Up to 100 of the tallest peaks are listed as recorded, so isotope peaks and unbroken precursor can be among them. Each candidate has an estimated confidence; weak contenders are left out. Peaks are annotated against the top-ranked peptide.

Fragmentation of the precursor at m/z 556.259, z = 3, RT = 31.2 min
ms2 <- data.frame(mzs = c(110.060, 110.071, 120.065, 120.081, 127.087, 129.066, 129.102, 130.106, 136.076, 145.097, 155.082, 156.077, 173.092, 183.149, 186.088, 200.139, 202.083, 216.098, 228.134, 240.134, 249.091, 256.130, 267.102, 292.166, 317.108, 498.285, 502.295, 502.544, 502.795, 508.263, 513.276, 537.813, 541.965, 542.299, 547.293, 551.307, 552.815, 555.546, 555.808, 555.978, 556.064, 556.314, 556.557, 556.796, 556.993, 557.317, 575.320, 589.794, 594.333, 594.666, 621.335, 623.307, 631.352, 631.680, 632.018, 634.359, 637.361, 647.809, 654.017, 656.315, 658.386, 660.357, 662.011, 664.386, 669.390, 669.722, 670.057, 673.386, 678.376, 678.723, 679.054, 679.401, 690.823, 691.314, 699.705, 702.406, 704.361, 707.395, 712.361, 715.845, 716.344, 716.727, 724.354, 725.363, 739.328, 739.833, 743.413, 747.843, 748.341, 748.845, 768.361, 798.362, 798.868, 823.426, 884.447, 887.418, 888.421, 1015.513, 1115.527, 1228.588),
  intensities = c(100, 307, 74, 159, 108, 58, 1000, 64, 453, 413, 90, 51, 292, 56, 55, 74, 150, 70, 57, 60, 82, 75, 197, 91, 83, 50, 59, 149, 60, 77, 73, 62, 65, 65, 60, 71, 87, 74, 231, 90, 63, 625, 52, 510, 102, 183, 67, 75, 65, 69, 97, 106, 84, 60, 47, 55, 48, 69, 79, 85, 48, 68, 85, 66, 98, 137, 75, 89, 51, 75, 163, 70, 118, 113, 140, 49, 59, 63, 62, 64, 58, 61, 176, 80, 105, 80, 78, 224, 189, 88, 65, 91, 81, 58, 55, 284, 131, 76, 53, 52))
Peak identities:
120.065 y_1
136.076 immonium Y
145.097 a_2
155.082 b_2-H2O
173.092 b_2
249.091 y_2-H2O
267.102 y_2
317.108 NSD internal
508.263 y_8++
589.794 y_9++
623.307 y_5
660.357 y_6-CH4SO
690.823 y_11++
715.845 y_12-CH4SO++
716.344 y_12-CH4SO++ M+1
724.354 y_6
725.363 y_6 M+1
739.328 y_12-NH3++
739.833 y_12-NH3++ M+1
747.843 y_12++
748.341 y_12++ M+1
748.845 y_12++ M+2
798.362 y_13++
798.868 y_13++ M+1
823.426 y_7-CH4SO
887.418 y_7
888.421 y_7 M+1
1015.513 y_8
Peptide call: ATNSDYKYTDKIM[+15.9949]T
Posterior probability: 99%
Molecular formula: C71H111N17O27S
Calculated monoisotopic mass: 1665.7556 Da
Intensity explained: 33%
Backbone bonds with an ion: 10 of 13
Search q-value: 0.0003
Source protein: Cytosolic purine 5'-nucleotidase (NT5C2, P49902)
Residues: 248-261
Neutral mass: 1665.755 Da

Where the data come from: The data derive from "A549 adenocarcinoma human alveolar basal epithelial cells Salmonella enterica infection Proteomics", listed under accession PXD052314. The study's record names Escherichia coli and Homo sapiens. The sample: strain: A549; material: cells. The peptides under study were measured in the absence of a protease digestion step. The mass spectrometer used was Orbitrap Exploris 480, with HCD as the fragmentation method.